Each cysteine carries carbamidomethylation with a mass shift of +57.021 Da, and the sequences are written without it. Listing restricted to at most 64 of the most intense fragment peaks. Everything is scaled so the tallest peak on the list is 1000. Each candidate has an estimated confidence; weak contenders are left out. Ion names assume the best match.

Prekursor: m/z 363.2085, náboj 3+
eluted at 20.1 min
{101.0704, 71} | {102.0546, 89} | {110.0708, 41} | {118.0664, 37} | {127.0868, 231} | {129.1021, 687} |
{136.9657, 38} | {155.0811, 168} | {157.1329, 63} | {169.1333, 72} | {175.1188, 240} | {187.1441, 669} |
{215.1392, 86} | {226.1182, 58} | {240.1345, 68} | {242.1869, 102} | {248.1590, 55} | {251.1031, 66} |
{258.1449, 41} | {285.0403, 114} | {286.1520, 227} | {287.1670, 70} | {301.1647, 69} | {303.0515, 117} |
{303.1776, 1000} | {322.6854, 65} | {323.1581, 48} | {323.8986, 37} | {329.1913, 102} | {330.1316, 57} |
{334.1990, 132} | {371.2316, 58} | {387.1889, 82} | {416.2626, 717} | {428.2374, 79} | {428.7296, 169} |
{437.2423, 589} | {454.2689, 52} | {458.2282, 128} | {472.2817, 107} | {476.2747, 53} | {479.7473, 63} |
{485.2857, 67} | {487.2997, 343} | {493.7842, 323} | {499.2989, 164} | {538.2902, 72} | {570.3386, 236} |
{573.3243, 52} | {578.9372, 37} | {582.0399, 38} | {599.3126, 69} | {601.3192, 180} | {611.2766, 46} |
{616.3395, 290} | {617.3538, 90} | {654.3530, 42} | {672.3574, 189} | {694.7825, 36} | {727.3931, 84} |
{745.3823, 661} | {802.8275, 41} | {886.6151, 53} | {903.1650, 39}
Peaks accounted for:
101.0704: Imm-Q
102.0546: Imm-E
175.1188: y1
187.1441: a2
215.1392: b2
240.1345: internal KE-H2O
242.1869: internal LK
258.1449: internal KE
286.1520: y2-NH3
301.1647: b5(2+)
303.1776: y2
330.1316: internal EEA
371.2316: internal LKE
387.1889: internal KEE
416.2626: y3
428.2374: y7-H2O(2+)
428.7296: y7-NH3(2+)
437.2423: y7(2+)
454.2689: b4-H2O
458.2282: internal KEEA
472.2817: b4
487.2997: y4
493.7842: y8(2+)
573.3243: a5
599.3126: y5-NH3
601.3192: b5
616.3395: y5
654.3530: b6-H2O
672.3574: b6
745.3823: y6
Interpretation: TLKEEALQR
Estimated confidence: high
PTMs: none
Precursor error: +0.3 ppm
Share of listed intensity explained: 67%
Bond coverage: 8 of 8

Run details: Material from Homo sapiens was analysed. The study builds a mass spectrometry based draft of the human proteome from many human tissues, body fluids and cell lines, with the aim of detecting as many proteins as possible, including 'missing proteins'. These runs appear to be the adopted collection in which each sample was split into about 24 fractions, each measured separately. Proteolysis: trypsin. Peptide fragmentation: HCD.